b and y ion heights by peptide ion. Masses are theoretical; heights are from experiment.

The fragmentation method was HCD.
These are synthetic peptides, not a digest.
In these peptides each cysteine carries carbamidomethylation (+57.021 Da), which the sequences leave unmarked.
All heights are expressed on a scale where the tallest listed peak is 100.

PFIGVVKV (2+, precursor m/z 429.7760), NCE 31
- 118.086 (27) (y1)
- 245.128 (100) (b2)
- 246.181 (69) (y2)
- 345.250 (26) (y3)
- 358.213 (20) (b3)
- 415.234 (47) (b4)
- 501.340 (36) (y5)
- 514.302 (35) (b5)
- 613.371 (11) (b6)
- 614.424 (37) (y6)
- 741.466 (9) (b7)
- 761.492 (38) (y7)

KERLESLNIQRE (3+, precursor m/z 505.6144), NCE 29
- 148.060 (10) (y1)
- 273.156 (10) (y4²⁺)
- 304.162 (8) (y2)
- 328.690 (11) (b5²⁺)
- 330.177 (8) (y5²⁺)
- 372.206 (18) (b6²⁺)
- 386.719 (3) (y6²⁺)
- 428.748 (45) (b7²⁺)
- 432.220 (76) (y3)
- 485.769 (39) (b8²⁺)
- 542.311 (8) (b9²⁺)
- 545.304 (66) (y4)
- 629.349 (13) (y10²⁺)
- 656.373 (8) (b5)
- 659.347 (100) (y5)
- 693.870 (55) (y11²⁺)
- 743.405 (10) (b6)
- 772.431 (8) (y6)
- 856.489 (15) (b7)
- 859.463 (6) (y7)
- 970.532 (10) (b8)

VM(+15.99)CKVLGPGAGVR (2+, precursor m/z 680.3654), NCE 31
- 175.119 (15) (y1)
- 247.111 (20) (b2)
- 331.209 (5) (y3)
- 402.246 (2) (y4)
- 407.142 (12) (b3)
- 459.267 (2) (y5)
- 477.298 (4) (y10²⁺)
- 535.237 (12) (b4)
- 556.320 (28) (y6)
- 557.313 (35) (y11²⁺)
- 613.342 (86) (y7)
- 630.831 (26) (y12²⁺)
- 634.305 (21) (b5)
- 726.426 (100) (y8)
- 747.389 (12) (b6)
- 804.411 (3) (b7)
- 825.494 (61) (y9)
- 953.589 (21) (y10)
- 1029.522 (2) (b10)
- 1113.620 (34) (y11)
- 1185.612 (2) (b12)

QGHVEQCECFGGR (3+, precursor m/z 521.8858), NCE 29
- 175.119 (17) (y1)
- 218.619 (3) (y4²⁺)
- 232.140 (6) (y2)
- 289.162 (61) (y3)
- 298.634 (11) (y5²⁺)
- 323.146 (10) (b3)
- 340.162 (14) (b6²⁺)
- 420.177 (8) (b7²⁺)
- 422.215 (9) (b4)
- 436.230 (87) (y4)
- 443.171 (2) (y7²⁺)
- 484.698 (7) (b8²⁺)
- 551.257 (20) (b5)
- 596.261 (100) (y5)
- 679.316 (24) (b6)
- 725.304 (44) (y6)
- 839.346 (9) (b7)
- 885.334 (19) (y7)
- 968.389 (8) (b8)

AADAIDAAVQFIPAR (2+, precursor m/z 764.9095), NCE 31
- 143.081 (9) (b2)
- 175.119 (9) (y1)
- 246.156 (2) (y2)
- 258.108 (58) (b3)
- 329.146 (67) (b4)
- 343.209 (100) (y3)
- 442.230 (13) (b5)
- 456.293 (20) (y4)
- 557.257 (10) (b6)
- 603.361 (20) (y5)
- 628.294 (10) (b7)
- 699.331 (10) (b8)
- 731.420 (35) (y6)
- 798.399 (5) (b9)
- 830.488 (35) (y7)
- 901.525 (33) (y8)
- 926.458 (2) (b10)
- 972.562 (25) (y9)
- 1073.526 (3) (b11)
- 1087.589 (75) (y10)
- 1200.674 (18) (y11)
- 1271.711 (3) (y12)
- 1386.738 (2) (y13)

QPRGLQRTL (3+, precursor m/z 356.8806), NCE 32
- 132.102 (14) (y1)
- 226.119 (6) (b2)
- 233.150 (14) (y2)
- 389.251 (37) (y3)
- 418.746 (6) (b7²⁺)
- 439.241 (6) (b4)
- 469.270 (8) (b8²⁺)
- 470.788 (53) (y8²⁺)
- 517.309 (100) (y4)
- 552.325 (18) (b5)
- 630.393 (6) (y5)
- 680.384 (10) (b6)
- 687.415 (14) (y6)

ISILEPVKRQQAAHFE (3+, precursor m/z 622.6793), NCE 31
- 148.060 (6) (y1)
- 201.123 (47) (b2)
- 295.129 (21) (y2)
- 314.207 (19) (b3)
- 427.292 (4) (b4)
- 432.188 (19) (y3)
- 493.744 (1) (y8²⁺)
- 503.225 (5) (y4)
- 557.791 (3) (y9²⁺)
- 607.325 (3) (y10²⁺)
- 655.852 (100) (y11²⁺)
- 717.925 (2) (b13²⁺)
- 720.373 (41) (y12²⁺)
- 776.915 (68) (y13²⁺)
- 786.454 (12) (b14²⁺)
- 833.457 (34) (y14²⁺)
- 876.973 (56) (y15²⁺)
- 986.480 (2) (y8)
- 1114.575 (1) (y9)
- 1310.696 (5) (y11)

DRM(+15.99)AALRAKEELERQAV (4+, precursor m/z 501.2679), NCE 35
- 118.086 (41) (y1)
- 189.123 (11) (y2)
- 210.089 (5) (b3²⁺)
- 245.608 (3) (b4²⁺)
- 272.135 (6) (b2)
- 358.208 (3) (y6²⁺)
- 386.873 (10) (b10³⁺)
- 415.719 (11) (b7²⁺)
- 419.171 (6) (b3)
- 429.887 (13) (b11³⁺)
- 451.237 (14) (b8²⁺)
- 467.582 (8) (b12³⁺)
- 473.283 (32) (y4)
- 490.208 (9) (b4)
- 515.285 (18) (b9²⁺)
- 551.299 (4) (y9²⁺)
- 561.245 (6) (b5)
- 562.630 (32) (b14³⁺)
- 579.806 (12) (b10²⁺)
- 586.817 (5) (y10²⁺)
- 602.326 (100) (y5)
- 605.316 (46) (b15³⁺)
- 628.995 (48) (b16³⁺)
- 644.327 (19) (b11²⁺)
- 715.410 (39) (y6)
- 844.452 (13) (y7)

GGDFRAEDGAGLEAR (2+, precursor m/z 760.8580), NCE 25
- 175.119 (3) (y1)
- 246.156 (14) (y2)
- 646.323 (100) (y12²⁺)
- 673.363 (31) (y7)
- 703.837 (2) (y13²⁺)
- 733.326 (3) (b7)
- 788.390 (4) (y8)
- 848.353 (27) (b8)
- 917.432 (2) (y9)
- 988.469 (4) (y10)
- 1275.560 (12) (b13)
- 1346.597 (2) (b14)